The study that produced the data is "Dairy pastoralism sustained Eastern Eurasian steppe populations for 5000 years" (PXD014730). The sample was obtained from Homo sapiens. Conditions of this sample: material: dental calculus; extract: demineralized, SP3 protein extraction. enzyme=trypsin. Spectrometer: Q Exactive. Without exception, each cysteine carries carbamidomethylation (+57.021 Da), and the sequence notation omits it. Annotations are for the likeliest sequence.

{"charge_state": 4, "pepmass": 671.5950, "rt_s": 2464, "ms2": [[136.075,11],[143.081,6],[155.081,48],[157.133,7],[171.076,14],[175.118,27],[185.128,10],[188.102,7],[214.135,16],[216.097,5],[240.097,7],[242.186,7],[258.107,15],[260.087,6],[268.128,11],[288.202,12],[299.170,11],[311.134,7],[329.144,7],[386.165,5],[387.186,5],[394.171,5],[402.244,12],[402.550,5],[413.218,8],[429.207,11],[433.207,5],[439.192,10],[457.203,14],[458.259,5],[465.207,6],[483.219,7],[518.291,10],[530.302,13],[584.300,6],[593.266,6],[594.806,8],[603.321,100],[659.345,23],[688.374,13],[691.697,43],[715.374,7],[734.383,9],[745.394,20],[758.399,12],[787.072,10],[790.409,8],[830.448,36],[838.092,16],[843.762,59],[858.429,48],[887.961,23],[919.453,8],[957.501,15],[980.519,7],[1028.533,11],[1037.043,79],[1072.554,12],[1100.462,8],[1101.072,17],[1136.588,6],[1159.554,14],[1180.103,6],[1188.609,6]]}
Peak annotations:
m/z 143.08: int P[Oxidation]G-CO
m/z 155.08: b2
m/z 171.08: int P[Oxidation]G
m/z 175.12: y1
m/z 216.10: int GSA
m/z 240.10: int P[Oxidation]GS-H2O
m/z 258.11: int P[Oxidation]GS
m/z 268.13: b3
m/z 299.17: int P[Oxidation]GK
m/z 329.14: int P[Oxidation]GSA
m/z 386.17: int P[Oxidation]GSAG
m/z 394.17: b5-H2O
m/z 402.55: y12³⁺
m/z 413.22: y8²⁺
m/z 457.20: int P[Oxidation]GSAGA
m/z 465.21: b6-H2O
m/z 483.22: b6
m/z 518.29: y10²⁺
m/z 584.30: int P[Oxidation]GKDGL
m/z 593.27: b8-H2O
m/z 594.81: y12-NH3²⁺
m/z 603.32: y12²⁺
m/z 688.37: y14²⁺
m/z 691.70: y21³⁺
m/z 715.37: y22³⁺
m/z 734.38: y23³⁺
m/z 745.39: y15²⁺
m/z 787.07: y25³⁺
m/z 830.45: y17²⁺
m/z 843.76: y27³⁺
m/z 887.96: y18²⁺
m/z 980.52: y20²⁺
m/z 1028.53: y21-NH3²⁺
m/z 1037.04: y21²⁺
m/z 1072.55: y22²⁺
m/z 1101.07: y23²⁺
m/z 1136.59: y24²⁺
m/z 1180.10: y25²⁺
m/z 1188.61: y12-NH3
Proposed sequence: GPP[Oxidation]GSAGAP[Oxidation]GKDGLNGLP[Oxidation]GPIGP[Oxidation]P[Oxidation]GPRGR [0.30]; or GPP[Oxidation]GSAGAP[Oxidation]GKDGLNGLP[Oxidation]GPIGPP[Oxidation]GP[Oxidation]RGR [0.30]
Observed mass: 2682.351 Da